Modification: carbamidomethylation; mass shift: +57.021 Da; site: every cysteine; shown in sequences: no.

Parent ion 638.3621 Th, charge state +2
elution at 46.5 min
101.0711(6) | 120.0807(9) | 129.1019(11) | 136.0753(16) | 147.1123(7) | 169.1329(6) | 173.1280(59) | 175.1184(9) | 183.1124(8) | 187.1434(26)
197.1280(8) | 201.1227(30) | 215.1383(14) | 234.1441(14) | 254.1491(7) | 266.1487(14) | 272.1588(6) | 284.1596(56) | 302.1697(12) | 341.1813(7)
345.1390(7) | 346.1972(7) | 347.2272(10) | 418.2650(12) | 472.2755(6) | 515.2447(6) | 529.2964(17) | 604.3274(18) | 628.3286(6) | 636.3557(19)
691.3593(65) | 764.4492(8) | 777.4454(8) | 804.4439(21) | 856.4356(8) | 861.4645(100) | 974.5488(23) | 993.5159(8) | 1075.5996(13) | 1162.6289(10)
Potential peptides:
1. LSTLGISGEALSK, 0.99
Modifications: none
Molecular formula: C55H98N14O20
Mass error: +1.1 ppm
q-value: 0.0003
Source protein: UDP-glucose:glycoprotein glucosyltransferase 1-like (LOC116286819, A0A6P8H9U8)
Observed mass: 1274.710 Da
Marked peaks: 129.1019 y1-H2O, 147.1123 y1, 173.1280 a2, 183.1124 b2-H2O, 187.1434 TL-CO internal, 197.1280 TL-H2O internal, 201.1227 b2, 215.1383 TL internal, 234.1441 y2, 254.1491 TLG-H2O internal, 272.1588 TLG internal, 284.1596 b3-H2O, 302.1697 b3, 345.1390 SGEA internal, 347.2272 y3, 418.2650 y4, 472.2755 b5, 529.2964 y5-H2O, 604.3274 y6, 691.3593 y7, 804.4439 y8, 861.4645 y9, 974.5488 y10, 1075.5996 y11, 1162.6289 y12

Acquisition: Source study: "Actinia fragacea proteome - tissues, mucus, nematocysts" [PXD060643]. The sample was prepared from Actinia fragacea. Sample conditions: material: nematocysts; extract: SDT buffer protein extract, trypsin digest. Proteins were proteolysed with trypsin. Measurements were performed with Q Exactive HF as the instrument.